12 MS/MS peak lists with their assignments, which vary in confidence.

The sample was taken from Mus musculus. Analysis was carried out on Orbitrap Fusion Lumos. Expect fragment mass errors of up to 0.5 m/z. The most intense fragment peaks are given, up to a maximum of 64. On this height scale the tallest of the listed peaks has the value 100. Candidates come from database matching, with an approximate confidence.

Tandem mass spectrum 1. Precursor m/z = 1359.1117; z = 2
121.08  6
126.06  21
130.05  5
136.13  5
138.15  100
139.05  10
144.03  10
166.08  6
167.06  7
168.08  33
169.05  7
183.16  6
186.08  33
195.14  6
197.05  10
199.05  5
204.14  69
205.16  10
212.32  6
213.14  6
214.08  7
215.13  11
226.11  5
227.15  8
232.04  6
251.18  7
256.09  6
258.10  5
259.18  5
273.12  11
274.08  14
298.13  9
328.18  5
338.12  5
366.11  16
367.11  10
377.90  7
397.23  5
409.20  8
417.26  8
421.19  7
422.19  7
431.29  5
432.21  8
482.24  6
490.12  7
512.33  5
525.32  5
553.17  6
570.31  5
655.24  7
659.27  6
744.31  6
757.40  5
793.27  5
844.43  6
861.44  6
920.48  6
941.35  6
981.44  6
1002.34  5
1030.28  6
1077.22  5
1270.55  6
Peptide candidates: none found

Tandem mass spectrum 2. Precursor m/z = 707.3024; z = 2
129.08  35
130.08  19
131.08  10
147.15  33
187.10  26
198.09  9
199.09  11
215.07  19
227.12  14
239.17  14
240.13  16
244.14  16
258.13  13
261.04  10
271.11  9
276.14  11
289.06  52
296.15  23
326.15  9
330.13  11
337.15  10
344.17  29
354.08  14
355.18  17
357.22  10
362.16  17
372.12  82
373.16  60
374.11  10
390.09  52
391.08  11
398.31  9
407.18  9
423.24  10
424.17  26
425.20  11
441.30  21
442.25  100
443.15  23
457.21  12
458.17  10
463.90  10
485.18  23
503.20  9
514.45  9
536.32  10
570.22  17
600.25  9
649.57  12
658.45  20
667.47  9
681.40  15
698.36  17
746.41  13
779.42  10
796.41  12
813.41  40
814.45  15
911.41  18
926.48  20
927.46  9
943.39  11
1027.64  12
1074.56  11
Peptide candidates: unassigned

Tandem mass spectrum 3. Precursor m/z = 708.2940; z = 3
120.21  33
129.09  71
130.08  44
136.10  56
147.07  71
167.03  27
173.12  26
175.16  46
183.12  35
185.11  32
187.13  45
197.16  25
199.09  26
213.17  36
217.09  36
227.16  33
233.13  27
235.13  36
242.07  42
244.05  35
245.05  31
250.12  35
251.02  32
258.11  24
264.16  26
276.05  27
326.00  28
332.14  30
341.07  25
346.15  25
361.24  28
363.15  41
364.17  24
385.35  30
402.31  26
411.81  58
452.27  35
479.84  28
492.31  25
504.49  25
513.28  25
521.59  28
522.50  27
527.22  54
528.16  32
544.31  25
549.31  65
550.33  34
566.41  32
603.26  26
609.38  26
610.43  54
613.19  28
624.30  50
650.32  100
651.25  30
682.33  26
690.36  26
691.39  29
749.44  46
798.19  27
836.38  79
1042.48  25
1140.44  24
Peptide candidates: {"[+42.0106]-GFKS[+79.9663]PPC[+57.0215]EDFSVTGESEK": "weak, 55%", "GFK[+42.0106]S[+79.9663]PPC[+57.0215]EDFSVTGESEK": "weak, 45%"}
Peak assignments under the best match:
147.07	y1
276.05	y2
363.15	y3
549.31	y5
650.32	y6
749.44	y7
836.38	y8
513.28	b8²⁺
1140.44	b9
129.09	y1-H2O
258.11	y2-H2O
346.15	y3-NH3
1042.48	b9-H3PO4
521.59	b9-H3PO4²⁺
492.31	y4 or y9²⁺
120.21	imm F
651.25	y6+i

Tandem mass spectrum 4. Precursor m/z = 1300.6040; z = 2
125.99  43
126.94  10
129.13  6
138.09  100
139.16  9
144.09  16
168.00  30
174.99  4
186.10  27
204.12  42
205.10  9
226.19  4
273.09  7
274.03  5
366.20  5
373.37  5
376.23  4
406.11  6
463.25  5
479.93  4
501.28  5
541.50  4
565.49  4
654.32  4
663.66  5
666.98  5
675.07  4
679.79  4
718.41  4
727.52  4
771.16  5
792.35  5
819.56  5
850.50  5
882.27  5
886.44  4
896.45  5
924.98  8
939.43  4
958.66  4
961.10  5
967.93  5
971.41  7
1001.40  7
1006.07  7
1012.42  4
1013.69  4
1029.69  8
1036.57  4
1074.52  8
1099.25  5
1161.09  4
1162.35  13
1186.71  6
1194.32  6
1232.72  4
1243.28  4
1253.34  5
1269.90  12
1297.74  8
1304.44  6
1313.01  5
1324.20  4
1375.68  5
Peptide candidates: no peptide assigned

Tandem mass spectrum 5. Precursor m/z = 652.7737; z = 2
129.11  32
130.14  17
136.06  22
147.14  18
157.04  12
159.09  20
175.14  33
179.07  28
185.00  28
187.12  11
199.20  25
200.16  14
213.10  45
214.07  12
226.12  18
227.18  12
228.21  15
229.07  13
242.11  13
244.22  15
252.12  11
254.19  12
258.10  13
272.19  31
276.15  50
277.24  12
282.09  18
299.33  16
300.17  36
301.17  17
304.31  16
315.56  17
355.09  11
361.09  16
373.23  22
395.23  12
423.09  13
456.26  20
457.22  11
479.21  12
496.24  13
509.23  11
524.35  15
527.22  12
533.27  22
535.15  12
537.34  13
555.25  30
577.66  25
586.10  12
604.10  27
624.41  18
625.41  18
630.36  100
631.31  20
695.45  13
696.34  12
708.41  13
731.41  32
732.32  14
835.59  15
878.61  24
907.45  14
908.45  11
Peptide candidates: {"DRGM[+15.9949]TERS[+79.9663]TR": "moderate, 70%", "DRGM[+15.9949]T[+79.9663]ERSTR": "very weak, 15%", "DRGM[+15.9949]TERST[+79.9663]R": "very weak, 10%"}
Peak assignments under the best match:
175.14	y1
276.15	y2
272.19	b2
157.04	y1-H2O
630.36	y5-H3PO4
731.41	y6-H3PO4
254.19	b2-H2O
244.22	a2
604.10	parent-H3PO4²⁺
631.31	y5-H3PO4+i
732.32	y6-H3PO4+i

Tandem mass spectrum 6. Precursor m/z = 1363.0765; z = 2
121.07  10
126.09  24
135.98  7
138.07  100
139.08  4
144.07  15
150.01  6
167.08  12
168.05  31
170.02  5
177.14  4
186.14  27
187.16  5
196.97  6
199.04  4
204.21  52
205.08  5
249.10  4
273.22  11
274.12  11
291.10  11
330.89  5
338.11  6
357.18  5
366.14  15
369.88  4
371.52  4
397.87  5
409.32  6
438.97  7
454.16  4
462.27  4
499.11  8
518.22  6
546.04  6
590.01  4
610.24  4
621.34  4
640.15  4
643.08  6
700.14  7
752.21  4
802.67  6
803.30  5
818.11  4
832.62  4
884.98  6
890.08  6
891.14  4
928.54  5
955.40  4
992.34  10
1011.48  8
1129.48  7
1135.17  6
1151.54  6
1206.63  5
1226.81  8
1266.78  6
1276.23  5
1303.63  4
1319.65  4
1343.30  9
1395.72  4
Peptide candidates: none found

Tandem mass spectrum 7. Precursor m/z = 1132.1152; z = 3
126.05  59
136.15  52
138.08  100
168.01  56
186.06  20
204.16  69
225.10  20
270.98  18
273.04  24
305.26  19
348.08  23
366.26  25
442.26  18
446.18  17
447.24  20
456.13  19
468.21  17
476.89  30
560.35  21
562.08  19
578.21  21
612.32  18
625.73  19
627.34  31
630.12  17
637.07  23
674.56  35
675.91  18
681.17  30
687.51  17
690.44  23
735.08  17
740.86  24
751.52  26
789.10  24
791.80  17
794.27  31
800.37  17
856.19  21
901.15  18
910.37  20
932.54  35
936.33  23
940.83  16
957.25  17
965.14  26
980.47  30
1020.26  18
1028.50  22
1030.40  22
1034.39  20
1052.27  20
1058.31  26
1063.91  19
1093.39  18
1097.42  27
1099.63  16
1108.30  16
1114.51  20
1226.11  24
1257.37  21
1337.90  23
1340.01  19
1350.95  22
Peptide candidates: no confident match

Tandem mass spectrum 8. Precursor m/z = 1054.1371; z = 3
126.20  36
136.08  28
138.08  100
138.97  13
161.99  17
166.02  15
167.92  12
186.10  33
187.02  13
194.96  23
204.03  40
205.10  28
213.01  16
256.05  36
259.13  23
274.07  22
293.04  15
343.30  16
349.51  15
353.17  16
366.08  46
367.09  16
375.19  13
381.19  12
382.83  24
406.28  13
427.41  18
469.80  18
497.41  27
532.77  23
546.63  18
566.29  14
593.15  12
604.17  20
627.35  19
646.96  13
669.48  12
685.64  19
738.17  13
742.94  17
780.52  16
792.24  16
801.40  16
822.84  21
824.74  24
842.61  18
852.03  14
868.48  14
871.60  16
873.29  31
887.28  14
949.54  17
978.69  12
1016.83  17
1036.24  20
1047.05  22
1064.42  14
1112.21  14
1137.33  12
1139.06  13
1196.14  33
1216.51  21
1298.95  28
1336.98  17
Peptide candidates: no confident match

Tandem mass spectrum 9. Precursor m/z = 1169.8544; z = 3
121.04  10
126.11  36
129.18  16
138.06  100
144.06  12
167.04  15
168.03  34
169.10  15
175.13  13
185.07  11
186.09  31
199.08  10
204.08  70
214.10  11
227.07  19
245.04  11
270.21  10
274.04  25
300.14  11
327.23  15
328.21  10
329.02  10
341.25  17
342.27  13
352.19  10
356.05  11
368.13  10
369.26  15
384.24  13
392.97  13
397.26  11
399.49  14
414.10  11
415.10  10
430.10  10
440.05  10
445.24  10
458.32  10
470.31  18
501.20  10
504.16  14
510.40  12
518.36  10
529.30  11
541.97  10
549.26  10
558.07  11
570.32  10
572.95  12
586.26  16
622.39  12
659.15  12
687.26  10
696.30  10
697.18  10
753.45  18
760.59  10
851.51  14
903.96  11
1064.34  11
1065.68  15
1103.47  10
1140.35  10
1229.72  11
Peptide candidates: no peptide assigned

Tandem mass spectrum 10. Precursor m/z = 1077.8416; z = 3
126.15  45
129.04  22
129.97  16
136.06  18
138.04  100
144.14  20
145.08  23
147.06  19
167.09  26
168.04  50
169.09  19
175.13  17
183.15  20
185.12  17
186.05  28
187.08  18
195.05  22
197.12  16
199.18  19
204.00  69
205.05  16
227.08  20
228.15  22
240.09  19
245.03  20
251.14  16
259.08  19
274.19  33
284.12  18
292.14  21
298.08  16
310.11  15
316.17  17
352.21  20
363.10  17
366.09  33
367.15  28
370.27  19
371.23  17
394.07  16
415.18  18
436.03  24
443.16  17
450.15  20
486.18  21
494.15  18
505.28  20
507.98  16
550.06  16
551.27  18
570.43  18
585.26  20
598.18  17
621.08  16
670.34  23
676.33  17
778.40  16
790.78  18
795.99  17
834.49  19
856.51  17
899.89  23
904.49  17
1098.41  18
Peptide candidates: no reliable match

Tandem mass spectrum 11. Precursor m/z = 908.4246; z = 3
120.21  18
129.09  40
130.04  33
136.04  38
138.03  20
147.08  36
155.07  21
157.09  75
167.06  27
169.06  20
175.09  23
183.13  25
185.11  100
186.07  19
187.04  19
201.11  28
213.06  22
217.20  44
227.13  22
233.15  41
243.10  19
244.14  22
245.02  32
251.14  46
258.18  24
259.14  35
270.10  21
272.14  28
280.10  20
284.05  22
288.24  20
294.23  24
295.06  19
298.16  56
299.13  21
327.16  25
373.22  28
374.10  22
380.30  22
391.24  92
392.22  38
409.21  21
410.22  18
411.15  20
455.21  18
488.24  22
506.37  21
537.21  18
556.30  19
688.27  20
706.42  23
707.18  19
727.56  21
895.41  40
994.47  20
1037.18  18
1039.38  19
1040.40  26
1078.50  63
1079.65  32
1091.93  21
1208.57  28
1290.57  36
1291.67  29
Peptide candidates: not identified

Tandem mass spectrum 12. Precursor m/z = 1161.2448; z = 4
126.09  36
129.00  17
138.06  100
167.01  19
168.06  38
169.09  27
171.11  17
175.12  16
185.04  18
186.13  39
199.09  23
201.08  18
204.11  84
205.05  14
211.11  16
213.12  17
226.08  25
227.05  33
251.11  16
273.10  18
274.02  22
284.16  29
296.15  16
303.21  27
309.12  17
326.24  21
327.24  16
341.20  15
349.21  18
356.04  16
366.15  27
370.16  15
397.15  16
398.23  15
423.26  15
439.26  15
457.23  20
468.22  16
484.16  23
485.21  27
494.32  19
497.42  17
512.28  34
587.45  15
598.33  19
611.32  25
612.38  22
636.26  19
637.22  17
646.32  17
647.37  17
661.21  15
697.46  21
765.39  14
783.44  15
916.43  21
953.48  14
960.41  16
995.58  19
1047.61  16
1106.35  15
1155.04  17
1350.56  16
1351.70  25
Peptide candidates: unidentified